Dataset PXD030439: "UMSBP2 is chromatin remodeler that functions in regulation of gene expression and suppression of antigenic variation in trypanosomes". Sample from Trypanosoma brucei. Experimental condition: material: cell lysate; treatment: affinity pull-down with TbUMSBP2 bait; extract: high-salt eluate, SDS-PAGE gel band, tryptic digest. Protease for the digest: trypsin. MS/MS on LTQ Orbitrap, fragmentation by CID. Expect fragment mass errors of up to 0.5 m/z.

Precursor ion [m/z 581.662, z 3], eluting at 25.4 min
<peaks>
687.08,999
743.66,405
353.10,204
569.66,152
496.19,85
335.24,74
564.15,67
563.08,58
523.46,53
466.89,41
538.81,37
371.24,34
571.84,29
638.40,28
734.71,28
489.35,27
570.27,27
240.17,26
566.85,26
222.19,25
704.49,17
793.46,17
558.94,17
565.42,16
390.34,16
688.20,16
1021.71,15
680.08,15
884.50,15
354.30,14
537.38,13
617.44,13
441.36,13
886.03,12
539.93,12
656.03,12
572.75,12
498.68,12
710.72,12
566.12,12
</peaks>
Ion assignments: {"489.35": "y(4)", "466.89": "y(8) 2+", "523.46": "y(9) 2+", "638.40": "y(11) 2+", "687.08": "y(12) 2+", "743.66": "y(13) 2+", "496.19": "y(13) 3+", "538.81": "y(14) 3+", "371.24": "b(3)", "569.66": "b(5)", "564.15": "b(10) 2+", "240.17": "b(2)-H2O", "353.10": "y(6) 2+ or b(3)-H2O"}
Proposed peptide: EKLPTELVESKVNTR
ID confidence: confident
Also possible: none found
PTMs: none
Formula: C75H131N21O26
Calculated monoisotopic mass: 1741.9574 Da
Intensity explained: 80%
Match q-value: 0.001
Stretches of unproven order: V8-S10, V12-R15